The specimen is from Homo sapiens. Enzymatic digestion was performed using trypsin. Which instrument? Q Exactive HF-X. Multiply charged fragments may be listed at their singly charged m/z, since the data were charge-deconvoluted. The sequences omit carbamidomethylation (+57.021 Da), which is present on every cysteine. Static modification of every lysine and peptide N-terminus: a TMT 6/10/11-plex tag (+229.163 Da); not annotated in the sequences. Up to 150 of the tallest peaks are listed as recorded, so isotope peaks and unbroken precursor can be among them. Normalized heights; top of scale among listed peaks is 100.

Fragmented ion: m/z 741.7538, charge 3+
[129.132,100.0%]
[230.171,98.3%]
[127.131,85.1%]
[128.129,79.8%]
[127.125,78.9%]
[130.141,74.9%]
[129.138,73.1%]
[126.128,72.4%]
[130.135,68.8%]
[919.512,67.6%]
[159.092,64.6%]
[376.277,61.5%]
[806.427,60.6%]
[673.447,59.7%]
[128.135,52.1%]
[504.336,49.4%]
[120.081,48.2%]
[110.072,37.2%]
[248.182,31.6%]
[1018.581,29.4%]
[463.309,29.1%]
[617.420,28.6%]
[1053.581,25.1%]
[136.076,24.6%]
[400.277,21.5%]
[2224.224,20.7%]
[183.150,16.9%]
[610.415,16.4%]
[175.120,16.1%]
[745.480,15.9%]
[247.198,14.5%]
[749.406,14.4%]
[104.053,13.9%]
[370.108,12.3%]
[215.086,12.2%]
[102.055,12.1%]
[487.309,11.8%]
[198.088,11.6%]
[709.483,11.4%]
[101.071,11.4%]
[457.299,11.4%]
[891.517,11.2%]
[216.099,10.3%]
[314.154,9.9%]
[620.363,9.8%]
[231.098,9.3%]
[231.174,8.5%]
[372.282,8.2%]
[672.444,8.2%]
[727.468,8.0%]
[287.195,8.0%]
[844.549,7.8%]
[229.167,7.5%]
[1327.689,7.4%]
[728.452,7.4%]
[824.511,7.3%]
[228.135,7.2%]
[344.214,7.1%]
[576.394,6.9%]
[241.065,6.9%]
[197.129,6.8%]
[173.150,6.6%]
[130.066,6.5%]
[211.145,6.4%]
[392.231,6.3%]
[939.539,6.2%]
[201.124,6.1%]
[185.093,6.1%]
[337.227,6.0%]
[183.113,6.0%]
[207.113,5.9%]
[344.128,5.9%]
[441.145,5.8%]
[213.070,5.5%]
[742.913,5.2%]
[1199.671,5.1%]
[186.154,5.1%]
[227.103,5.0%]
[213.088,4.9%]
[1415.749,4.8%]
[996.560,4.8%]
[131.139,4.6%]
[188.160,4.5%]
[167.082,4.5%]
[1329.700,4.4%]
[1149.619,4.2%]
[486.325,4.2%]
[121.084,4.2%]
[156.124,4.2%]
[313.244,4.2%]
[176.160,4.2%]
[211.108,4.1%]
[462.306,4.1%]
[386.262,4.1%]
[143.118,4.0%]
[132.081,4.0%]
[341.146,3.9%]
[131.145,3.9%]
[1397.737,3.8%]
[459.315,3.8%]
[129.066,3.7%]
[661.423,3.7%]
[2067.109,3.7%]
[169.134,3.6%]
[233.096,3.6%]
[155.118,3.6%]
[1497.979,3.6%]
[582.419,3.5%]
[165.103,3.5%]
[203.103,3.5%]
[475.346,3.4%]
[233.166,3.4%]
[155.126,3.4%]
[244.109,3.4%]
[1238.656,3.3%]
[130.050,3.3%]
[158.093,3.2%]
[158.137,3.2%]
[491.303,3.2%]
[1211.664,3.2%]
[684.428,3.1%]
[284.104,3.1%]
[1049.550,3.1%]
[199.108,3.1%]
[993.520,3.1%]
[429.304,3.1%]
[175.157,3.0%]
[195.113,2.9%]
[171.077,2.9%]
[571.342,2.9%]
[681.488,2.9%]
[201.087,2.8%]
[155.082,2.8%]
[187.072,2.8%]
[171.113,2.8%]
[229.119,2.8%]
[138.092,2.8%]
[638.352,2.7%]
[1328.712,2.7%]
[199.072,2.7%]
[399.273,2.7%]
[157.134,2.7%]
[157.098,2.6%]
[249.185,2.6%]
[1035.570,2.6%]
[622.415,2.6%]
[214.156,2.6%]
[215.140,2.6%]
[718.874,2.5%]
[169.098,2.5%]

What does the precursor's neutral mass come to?
2222.240 Da, calculated as (m/z − 1.00728) × 3.

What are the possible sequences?
  NLYEGLVMTEVQIQK - confident, 98%

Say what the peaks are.
376.277 (y(1)) | 504.336 (y(2)) | 617.420 (y(3)) | 745.480 (y(4)) | 844.549 (y(5)) | 344.214 (b(1)) | 457.299 (b(2)) | 620.363 (b(3)) | 749.406 (b(4)) | 806.427 (b(5)) | 919.512 (b(6)) | 1018.581 (b(7)) | 1149.619 (b(8)) | 486.325 (y(2)-H2O) | 487.309 (y(2)-NH3) | 727.468 (y(4)-H2O) | 728.452 (y(4)-NH3) | 429.304 (a(2)) | 891.517 (a(6)) | 101.071 (Q immonium) | 102.055 (E immonium) | 104.053 (M immonium) | 136.076 (Y immonium) | 230.171 (tag ion) | 126.128 (tag reporter) | 127.125 (tag reporter) | 127.131 (tag reporter) | 128.129 (tag reporter) | 128.135 (tag reporter) | 129.132 (tag reporter) | 129.138 (tag reporter) | 130.135 (tag reporter) | 130.141 (tag reporter) | 131.139 (tag reporter) | 131.145 (tag reporter) | 231.174 (tag ion M+1)